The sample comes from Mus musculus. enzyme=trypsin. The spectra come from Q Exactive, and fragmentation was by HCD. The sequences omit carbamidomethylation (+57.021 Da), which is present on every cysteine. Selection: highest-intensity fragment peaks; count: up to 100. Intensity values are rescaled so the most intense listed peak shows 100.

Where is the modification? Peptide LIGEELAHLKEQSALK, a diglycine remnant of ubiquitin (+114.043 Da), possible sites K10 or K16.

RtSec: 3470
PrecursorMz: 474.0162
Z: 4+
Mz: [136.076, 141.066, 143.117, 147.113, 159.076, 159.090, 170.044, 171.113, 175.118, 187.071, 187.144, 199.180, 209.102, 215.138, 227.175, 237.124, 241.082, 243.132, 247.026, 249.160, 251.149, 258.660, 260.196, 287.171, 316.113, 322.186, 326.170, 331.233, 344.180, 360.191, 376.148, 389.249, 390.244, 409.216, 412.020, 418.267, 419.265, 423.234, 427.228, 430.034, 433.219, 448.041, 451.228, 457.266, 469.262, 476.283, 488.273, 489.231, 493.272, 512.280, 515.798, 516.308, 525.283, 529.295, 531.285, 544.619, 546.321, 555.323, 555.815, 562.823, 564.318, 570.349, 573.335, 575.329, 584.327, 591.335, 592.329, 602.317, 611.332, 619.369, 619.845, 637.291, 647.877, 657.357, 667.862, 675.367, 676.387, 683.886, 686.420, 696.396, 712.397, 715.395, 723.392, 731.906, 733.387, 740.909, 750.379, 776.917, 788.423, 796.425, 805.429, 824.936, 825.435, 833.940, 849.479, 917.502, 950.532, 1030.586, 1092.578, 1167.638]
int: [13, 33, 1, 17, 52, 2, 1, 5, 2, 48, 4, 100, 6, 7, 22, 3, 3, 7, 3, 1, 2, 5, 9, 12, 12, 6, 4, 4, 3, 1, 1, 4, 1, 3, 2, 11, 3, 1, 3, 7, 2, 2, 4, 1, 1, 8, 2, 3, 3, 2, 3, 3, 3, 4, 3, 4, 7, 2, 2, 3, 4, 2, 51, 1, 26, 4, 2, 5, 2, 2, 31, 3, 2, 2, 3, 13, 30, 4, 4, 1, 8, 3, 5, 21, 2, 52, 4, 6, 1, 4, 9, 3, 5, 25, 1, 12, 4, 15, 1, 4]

Localization to K10 is in line with y1 at 147.113, y4 at 418.267 and y6 at 675.367; localization to K16 is not. The site of modification is K10; the peptide is LIGEELAHLK[GG]EQSALK.

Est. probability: 99%
Explained peaks: internal SA-H2O at 141.07; internal IG-CO at 143.12; y1 at 147.11; internal SA at 159.08; internal IG at 171.11; internal GE at 187.07; a2 at 199.18; internal AH at 209.10; internal EL-CO at 215.14; b2 at 227.18; internal EL at 243.13; internal HL at 251.15; y2 at 260.20; internal GEE at 316.11; internal LAH at 322.19; y3 at 331.23; y4 at 418.27; internal ELAH at 451.23; y8^2 at 515.80; y5-NH3 at 529.30; y5 at 546.32; y9^2 at 584.33; y10-NH3^2 at 611.33; y10^2 at 619.85; y6-H2O at 657.36; y6 at 675.37; y11^2 at 676.39; y12-H2O^2 at 731.91; y12^2 at 740.91; y13-H2O^2 at 796.43; y13^2 at 805.43; y14-H2O^2 at 824.94; y14-H2O^2 13C at 825.44; y14^2 at 833.94; y7 at 917.50; y8 at 1030.59; y9 at 1167.64